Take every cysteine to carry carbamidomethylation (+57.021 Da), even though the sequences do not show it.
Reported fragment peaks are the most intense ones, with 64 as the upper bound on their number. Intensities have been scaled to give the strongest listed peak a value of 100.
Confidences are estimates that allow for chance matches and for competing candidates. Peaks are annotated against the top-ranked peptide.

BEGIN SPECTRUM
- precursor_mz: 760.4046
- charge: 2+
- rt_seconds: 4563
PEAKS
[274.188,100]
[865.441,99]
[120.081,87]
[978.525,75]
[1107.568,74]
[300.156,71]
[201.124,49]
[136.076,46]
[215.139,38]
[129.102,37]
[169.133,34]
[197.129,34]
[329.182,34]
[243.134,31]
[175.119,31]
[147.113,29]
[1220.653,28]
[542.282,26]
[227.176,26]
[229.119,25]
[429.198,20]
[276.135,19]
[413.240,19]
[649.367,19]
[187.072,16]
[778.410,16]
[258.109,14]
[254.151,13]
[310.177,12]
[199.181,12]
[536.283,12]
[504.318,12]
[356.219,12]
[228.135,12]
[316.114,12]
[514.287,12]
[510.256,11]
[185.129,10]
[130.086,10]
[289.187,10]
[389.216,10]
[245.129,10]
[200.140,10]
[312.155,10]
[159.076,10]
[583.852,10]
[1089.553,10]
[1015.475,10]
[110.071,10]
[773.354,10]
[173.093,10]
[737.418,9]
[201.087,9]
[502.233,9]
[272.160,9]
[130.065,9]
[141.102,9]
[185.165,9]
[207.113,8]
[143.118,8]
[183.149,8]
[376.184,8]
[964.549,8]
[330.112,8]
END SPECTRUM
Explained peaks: Imm-F = 120.081, a2 = 159.076, y1 = 175.119, b2 = 187.072, internal IL-CO = 199.181, internal IS = 201.124, internal LE-CO = 215.139, internal IL = 227.176, internal DI = 229.119, internal LE = 243.134, a3 = 272.160, y2 = 274.188, b3 = 300.156, internal ILE = 356.219, internal IFD = 376.184, y3 = 389.216, b4 = 413.240, a5 = 514.287, y4 = 536.283, b5 = 542.282, y5 = 649.367, y6 = 778.410, y7 = 865.441, y8 = 978.525, y9-H2O = 1089.553, y9 = 1107.568, y10 = 1220.653
Peptide: ADILEISEIFDVR
P(correct): 99%
Modified residues: none
Formula: C68H110N16O23
Theoretical neutral mass: 1518.7930 Da
Error: +1.1 ppm
Matched intensity: 63%
Cleavages seen: 11 of 12
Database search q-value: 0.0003

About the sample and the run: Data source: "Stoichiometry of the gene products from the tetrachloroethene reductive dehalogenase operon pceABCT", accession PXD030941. Sample from Dehalobacter restrictus. Proteolytic enzyme: trypsin. Mass spectrometer Orbitrap Exploris 480, fragmentation HCD.